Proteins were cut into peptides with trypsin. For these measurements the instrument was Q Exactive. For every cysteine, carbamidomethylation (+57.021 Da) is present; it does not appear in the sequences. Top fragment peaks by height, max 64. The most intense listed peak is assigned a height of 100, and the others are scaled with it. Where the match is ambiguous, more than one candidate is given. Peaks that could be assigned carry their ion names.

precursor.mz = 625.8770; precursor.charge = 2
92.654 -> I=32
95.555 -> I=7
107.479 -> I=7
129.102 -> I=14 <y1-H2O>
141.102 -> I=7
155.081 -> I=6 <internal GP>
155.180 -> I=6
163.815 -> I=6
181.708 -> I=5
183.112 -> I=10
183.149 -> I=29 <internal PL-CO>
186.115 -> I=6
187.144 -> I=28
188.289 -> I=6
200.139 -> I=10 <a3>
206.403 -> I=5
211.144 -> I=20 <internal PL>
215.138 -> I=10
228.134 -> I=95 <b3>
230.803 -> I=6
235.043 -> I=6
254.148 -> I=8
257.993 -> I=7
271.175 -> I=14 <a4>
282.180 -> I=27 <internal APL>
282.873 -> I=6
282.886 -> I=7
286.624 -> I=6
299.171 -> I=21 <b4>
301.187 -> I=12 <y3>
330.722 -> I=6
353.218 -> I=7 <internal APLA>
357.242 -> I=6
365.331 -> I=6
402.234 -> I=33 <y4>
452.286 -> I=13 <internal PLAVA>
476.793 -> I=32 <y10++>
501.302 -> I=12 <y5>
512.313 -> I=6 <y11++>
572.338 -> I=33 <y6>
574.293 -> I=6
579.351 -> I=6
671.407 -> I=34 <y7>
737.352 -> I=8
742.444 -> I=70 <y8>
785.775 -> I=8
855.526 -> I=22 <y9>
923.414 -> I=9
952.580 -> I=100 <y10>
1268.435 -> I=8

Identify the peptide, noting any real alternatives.
1. AGVAPLAVAVTGPK [high, 99%]

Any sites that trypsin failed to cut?
Count: 0.

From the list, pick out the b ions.
b3 and b4.